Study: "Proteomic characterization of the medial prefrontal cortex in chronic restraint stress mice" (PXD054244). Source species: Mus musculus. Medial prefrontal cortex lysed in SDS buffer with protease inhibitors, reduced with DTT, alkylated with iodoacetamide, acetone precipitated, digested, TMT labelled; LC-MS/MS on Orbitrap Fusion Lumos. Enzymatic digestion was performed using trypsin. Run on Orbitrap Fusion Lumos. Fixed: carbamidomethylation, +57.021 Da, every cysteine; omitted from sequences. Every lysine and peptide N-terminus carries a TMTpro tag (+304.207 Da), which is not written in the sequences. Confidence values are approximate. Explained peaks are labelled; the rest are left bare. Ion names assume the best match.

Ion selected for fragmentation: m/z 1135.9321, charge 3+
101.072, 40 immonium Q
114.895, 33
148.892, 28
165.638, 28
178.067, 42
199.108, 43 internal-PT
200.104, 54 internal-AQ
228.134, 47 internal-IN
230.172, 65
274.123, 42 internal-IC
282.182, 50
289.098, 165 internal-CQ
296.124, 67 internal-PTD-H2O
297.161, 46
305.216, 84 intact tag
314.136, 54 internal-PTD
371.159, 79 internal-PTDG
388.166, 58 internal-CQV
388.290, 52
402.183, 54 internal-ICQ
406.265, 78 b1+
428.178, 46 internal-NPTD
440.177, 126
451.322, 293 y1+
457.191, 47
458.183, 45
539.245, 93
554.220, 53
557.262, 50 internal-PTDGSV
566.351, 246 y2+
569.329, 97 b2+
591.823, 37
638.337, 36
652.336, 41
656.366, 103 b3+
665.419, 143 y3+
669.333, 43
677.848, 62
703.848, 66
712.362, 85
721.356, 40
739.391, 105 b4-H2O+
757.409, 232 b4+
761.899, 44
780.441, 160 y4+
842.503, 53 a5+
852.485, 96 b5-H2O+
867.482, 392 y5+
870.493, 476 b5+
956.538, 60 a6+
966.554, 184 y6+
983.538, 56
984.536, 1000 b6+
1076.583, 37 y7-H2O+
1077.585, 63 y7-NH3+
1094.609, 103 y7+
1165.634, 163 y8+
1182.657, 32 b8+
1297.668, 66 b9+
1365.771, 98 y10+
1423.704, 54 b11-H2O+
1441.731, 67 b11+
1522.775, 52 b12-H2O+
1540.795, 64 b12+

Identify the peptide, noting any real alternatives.
TYSTINPTDGSVICQVSLAQVSDVDK
Certainty: firm, 99%

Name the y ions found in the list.
y1, y2, y3, y4, y5, y6, y7, y8 and y10.

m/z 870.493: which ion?
The ion observed at m/z 870.493 is b5+. It represents the first 5 residues (TYSTI), charge 1+.